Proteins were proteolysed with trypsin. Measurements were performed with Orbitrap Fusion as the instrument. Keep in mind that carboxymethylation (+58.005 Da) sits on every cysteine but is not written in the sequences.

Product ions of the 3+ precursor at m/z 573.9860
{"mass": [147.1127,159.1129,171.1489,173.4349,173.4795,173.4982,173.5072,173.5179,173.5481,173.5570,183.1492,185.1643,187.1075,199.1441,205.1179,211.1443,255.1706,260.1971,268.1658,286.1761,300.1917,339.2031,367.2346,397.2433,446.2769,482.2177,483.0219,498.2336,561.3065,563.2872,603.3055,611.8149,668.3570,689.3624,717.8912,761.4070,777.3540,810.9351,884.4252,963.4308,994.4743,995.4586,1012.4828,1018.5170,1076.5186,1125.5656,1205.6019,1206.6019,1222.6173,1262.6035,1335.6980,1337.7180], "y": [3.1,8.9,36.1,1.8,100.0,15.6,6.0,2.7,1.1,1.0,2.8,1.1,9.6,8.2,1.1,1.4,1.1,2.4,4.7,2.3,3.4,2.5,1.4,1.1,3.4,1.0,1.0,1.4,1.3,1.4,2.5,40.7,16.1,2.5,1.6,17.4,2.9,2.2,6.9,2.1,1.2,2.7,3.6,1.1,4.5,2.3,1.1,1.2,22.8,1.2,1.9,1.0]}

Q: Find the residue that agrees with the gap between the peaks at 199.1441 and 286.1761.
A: The residue matching the gap of 87.0320 is serine (S), residue mass 87.0320.

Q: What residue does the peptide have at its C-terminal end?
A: Glycine, written G.

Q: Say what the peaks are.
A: 611.8149 [y10^2+] | 171.1489 [a2] | 1222.6173 [y10] | 761.4070 [y13^2+] | 668.3570 [y11^2+] | 187.1075 [y2-NH3] | 159.1129 [y3^2+] | 199.1441 [b2] | 884.4252 [y7] | 268.1658 [b3-H2O] | 1012.4828 [y8] | 300.1917 [y3-NH3] | 183.1492 [int(LP-CO)] | 995.4586 [y8-NH3] | 339.2031 [int(PIQ)] | 603.3055 [y10-NH3^2+] | 1125.5656 [y9] | 286.1761 [b3] | 810.9351 [y14^2+] | 1335.6980 [y11] | 717.8912 [y12^2+] | 563.2872 [y9^2+] | 498.2336 [y8-NH3^2+] | 367.2346 [b4-H2O] | 211.1443 [int(LP)] | 1206.6019 [y10-NH3 M+1] | 994.4743 [y8-H2O] | 1205.6019 [y10-NH3] | 397.2433 [int(SVLP)]

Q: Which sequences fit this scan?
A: VVSVLPIQHEDWLKG - very high

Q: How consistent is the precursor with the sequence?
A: The calculated m/z comes out at 573.9858, for an error of +0.4 ppm.

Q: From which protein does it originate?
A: Ig-like domain-containing protein (A0A286ZJL9), residues 356 to 370 (shared; other genes: 15).